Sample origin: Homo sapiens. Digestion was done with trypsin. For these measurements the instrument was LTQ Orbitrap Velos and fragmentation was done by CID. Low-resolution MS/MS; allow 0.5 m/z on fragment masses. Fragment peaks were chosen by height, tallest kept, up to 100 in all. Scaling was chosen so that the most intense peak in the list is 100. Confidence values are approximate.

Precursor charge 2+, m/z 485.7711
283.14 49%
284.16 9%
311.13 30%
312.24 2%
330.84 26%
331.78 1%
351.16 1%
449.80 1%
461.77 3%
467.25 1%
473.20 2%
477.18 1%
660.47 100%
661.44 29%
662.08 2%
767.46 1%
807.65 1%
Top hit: YFPVIFGK
Confidence: 0.98
Elemental formula: C51H71N9O10
Mass error: -4.9 ppm
Matched intensity: 91%
Backbone bonds with an ion: 2 of 7
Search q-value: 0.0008
Protein match: Melanoma-associated antigen 9 (MAGEA9, P43362)
Residues: 145-152
Organism: Homo sapiens
Measured neutral mass: 969.528 Da
Order taken from the database: Y1-F2, P3-F6, G7-K8
Labelled peaks: 660.47 y6; 330.84 y6^2+; 311.13 b2; 767.46 b6; 283.14 a2; 661.44 y6 M+1